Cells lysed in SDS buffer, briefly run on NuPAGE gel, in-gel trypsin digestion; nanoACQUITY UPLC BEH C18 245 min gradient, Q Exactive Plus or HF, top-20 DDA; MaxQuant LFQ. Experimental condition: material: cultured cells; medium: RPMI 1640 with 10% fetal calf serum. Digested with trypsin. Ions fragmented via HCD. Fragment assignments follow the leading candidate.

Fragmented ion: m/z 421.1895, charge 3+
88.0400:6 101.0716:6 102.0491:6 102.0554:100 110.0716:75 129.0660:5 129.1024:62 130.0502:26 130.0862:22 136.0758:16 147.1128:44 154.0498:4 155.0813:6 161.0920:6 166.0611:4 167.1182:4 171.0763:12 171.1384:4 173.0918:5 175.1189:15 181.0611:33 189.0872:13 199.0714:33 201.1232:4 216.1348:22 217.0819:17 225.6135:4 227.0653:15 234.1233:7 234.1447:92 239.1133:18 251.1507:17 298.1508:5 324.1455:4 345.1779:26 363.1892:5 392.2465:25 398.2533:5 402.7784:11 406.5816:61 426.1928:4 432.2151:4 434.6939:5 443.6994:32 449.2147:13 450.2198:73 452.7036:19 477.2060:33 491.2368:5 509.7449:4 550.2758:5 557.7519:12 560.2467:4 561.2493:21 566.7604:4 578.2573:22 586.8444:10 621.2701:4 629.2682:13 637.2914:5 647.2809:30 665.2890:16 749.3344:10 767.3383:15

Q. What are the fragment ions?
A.
- y1, 147.11
- y2, 234.14
- y3, 363.19
- y4, 450.22
- y4(2+), 225.61
- y7, 767.34
- y8(2+), 452.70
- y10(2+), 566.76
- y1-18, 129.10
- y1-17, 130.09
- y2-18, 216.13
- y3-18, 345.18
- y3-18(2+), 173.09
- y5-18, 561.25
- y7-18, 749.33
- y8-18(2+), 443.70
- y10-18(2+), 557.75
- b2-18, 227.07
- b4-18, 477.21
- b5-18, 578.26
- b6-18, 665.29
- a1, 102.06
- a2, 217.08
- int. TS-28, 161.09
- int. TS-18, 171.08
- int. TS, 189.09
- int. HT, 239.11
- int. IH, 251.15
- D immonium, 88.04
- H immonium, 110.07

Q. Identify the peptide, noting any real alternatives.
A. {"EDIHTSESESK": "99%"}

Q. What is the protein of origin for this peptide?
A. Rho GTPase-activating protein 29 (ARHGAP29, Q52LW3), residues 932 to 942.

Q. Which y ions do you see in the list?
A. y1, y2, y3, y4, y7, y8 and y10.

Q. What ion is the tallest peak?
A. The ion observed at m/z 102.0554 is a1. It represents the first residue (E), charge 1+, minus CO.

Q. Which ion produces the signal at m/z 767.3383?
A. The m/z 767.3383 peak is y7, meaning the last 7 residues (TSESESK), charge 1+.